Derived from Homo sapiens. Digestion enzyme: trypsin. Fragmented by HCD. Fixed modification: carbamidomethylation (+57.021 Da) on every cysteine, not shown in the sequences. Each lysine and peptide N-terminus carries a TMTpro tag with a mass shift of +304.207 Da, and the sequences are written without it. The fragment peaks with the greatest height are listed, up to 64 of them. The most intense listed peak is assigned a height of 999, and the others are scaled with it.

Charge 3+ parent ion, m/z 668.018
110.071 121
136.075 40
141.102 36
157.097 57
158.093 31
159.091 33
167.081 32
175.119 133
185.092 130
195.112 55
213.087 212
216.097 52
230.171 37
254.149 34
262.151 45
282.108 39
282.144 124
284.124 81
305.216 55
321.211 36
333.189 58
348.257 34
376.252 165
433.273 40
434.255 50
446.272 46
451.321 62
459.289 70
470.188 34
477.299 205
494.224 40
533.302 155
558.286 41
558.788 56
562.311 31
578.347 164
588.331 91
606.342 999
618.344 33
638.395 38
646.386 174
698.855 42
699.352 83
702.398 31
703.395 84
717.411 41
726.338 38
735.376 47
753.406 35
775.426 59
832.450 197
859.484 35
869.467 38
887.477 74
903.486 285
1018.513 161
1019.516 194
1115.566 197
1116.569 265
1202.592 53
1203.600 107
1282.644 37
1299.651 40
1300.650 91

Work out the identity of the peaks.
175.12: y1 +R
262.15: y2 +S
333.19: y3 +A
446.27: y4 +L
533.30: y5 +S
646.39: y6 +L
775.43: y7 +E
832.45: y8 +G
903.49: y9 +A
1018.51: y10 +D
1115.57: y11 +P
558.29: y11(2+)
1202.59: y12 +S
1299.65: y13 +P
698.86: y14(2+) +P
376.25: b1 +A
477.30: b2 +T
606.34: b3 +E
703.40: b4 +P
887.48: b6 +PS
158.09: y1-NH3
459.29: b2-H2O
588.33: b3-H2O
869.47: b6-H2O
348.26: a1
578.35: a3
859.48: a6
157.10: PS-CO internal
167.08: PS-H2O internal
185.09: PS internal
195.11: PP internal
213.09: PD internal
282.14: PPS internal
284.12: PDA internal
470.19: PDAGE internal
494.22: PPSPD internal
305.22: whole tag
558.79: y11(2+)+i
1019.52: y10+i
1116.57: y11+i

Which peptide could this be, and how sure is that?
ATEPPSPDAGELSLASR [99%]

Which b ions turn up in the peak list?
b1, b2, b3, b4 and b6.

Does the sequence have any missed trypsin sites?
None present.

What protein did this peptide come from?
ATP-dependent RNA helicase SUPV3L1, mitochondrial (SUPV3L1, Q8IYB8), residues 720 to 736.

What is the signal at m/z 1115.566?
m/z 1115.566 is identified as y11, representing the last 11 residues (PDAGELSLASR), charge 1+.